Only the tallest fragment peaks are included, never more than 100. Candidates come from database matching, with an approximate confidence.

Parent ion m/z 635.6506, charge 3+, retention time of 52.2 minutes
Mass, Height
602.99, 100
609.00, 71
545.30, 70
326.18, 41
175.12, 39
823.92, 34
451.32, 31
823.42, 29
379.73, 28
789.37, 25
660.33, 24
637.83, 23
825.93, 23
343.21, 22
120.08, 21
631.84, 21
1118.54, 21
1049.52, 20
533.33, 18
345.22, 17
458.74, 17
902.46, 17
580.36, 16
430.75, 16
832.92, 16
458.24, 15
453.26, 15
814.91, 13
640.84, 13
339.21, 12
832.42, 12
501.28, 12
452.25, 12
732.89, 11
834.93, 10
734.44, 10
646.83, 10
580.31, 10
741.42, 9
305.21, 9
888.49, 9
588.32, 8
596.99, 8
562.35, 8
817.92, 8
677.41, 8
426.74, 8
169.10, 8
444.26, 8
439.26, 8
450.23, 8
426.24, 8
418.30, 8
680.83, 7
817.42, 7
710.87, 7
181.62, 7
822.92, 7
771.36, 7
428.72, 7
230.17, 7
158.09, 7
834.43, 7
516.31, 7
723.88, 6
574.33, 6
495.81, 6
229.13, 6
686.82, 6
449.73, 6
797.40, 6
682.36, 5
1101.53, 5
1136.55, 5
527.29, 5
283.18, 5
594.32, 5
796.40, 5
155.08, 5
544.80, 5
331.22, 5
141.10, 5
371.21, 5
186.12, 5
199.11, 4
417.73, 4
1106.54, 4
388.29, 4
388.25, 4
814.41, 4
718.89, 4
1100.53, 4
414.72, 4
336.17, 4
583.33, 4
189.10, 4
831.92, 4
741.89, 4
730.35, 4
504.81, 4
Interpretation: (+304.21)-LDRS(+79.97)FLEDTTPAR
Confidence in the match: firm
Molecular formula: C73[13C]7H131N20[15N]2O29P | Calculated monoisotopic mass: 1903.9365 Da | Matched intensity: 49% | Protein: Rab-like protein 6 (RABL6, Q3YEC7) | Precursor neutral mass: 1903.930 Da
Peak identities: {"y1 +R": 175.12, "y3 +PA": 343.21, "y4 +T": 444.26, "y5 +T": 545.30, "y6 +D": 660.33, "y7 +E": 789.37, "y8 +L": 902.46, "y9 +F": 1049.52, "b1 +(+304.21)-L": 418.30, "b2 +D": 533.33, "b3^2 +R": 345.22, "b4^2 +S(+79.97)": 428.72, "b8^2": 680.83, "y1-NH3": 158.09, "y2-NH3": 229.13, "y3-NH3": 326.18, "y4-H2O": 426.24, "y5-H2O": 527.29, "y7-H2O": 771.36, "y10-H3PO4": 1118.54, "y11-H3PO4^2": 637.83, "b4-H3PO4^2": 379.73, "b5-H3PO4^2": 453.26, "b7-H3PO4^2": 574.33, "b8-H3PO4^2": 631.84, "b9-H3PO4^2": 682.36, "b10-H3PO4^2": 732.89, "precursor-H3PO4^3": 602.99, "int. PA-CO": 141.10, "int. PA": 169.10, "int. TP": 199.11, "imm F": 120.08, "whole tag": 305.21}

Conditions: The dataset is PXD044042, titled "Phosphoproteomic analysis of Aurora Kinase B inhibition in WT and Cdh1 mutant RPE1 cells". The specimen is from Homo sapiens. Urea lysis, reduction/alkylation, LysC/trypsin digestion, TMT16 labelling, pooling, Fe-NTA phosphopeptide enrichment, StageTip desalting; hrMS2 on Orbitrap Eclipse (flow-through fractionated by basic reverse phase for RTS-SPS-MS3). Experimental condition: strain: RPE1; material: cells; tmt mix: wild type and Cdh1 mutant, barasertib and untreated. For digestion, trypsin was used. Acquisition details: instrument Orbitrap Eclipse, fragmentation HCD.